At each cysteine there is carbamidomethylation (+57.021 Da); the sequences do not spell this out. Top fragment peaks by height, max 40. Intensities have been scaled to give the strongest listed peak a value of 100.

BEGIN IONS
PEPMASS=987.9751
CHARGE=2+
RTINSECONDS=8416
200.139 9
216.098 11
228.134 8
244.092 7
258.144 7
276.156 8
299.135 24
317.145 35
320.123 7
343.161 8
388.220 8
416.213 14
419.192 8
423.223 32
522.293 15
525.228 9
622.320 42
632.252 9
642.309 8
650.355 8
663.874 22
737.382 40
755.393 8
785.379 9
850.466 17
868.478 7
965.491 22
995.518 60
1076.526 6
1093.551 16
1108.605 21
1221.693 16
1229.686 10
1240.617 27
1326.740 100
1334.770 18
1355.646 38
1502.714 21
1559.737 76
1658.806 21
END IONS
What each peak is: 276.156 -> y2+ +EK, 423.223 -> y3+ +F, 522.293 -> y4+ +V, 650.355 -> y5+ +Q, 737.382 -> y6+ +S, 850.466 -> y7+ +I, 965.491 -> y8+ +D, 1093.551 -> y9+ +Q, 1240.617 -> y10+ +F, 1355.646 -> y11+ +D, 1502.714 -> y12+ +F, 1559.737 -> y13+ +G, 1658.806 -> y14+ +V, 317.145 -> b3+ +TSQ, 416.213 -> b4+ +V, 258.144 -> y2-H2O+, 1076.526 -> y9-NH3+, 299.135 -> b3-H2O+, 388.220 -> a4+, 200.139 -> int. QV-CO, 216.098 -> int. SQ, 228.134 -> int. QV, 244.092 -> int. QD, 320.123 -> int. GFD, 419.192 -> int. VGFD
Interpretation: TSQVGFDFQDISQVFEK (confident, 99%)
Modifications: none
Explained intensity: 58%
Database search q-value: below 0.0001
From protein: Nucleoside triphosphate pyrophosphohydrolase (aq_342, O66673)
Protein's organism: Aquifex aeolicus
Probably co-isolated: EGINEVILLPLYPQYSK (2+, m/z 988.55): 622.320 -> y5+, 642.309 -> b6+, 755.393 -> b7+, 785.379 -> y6+, 868.478 -> b8+, 995.518 -> y8+, 1108.605 -> y9+, 1221.693 -> y10+, 1334.770 -> y11+

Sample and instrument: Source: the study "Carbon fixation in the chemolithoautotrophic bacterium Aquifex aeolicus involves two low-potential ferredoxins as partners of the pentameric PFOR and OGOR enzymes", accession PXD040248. The sample was prepared from Aquifex aeolicus. Sample conditions: strain: VF5; material: cells; medium: SME mineral medium with thiosulfate under H2/CO2; time: late exponential phase; extract: total protein extract (5% SDS), S-Trap digestion. The proteins underwent trypsin digestion. Mass spectrometer: Q Exactive. Fragmentation method: HCD.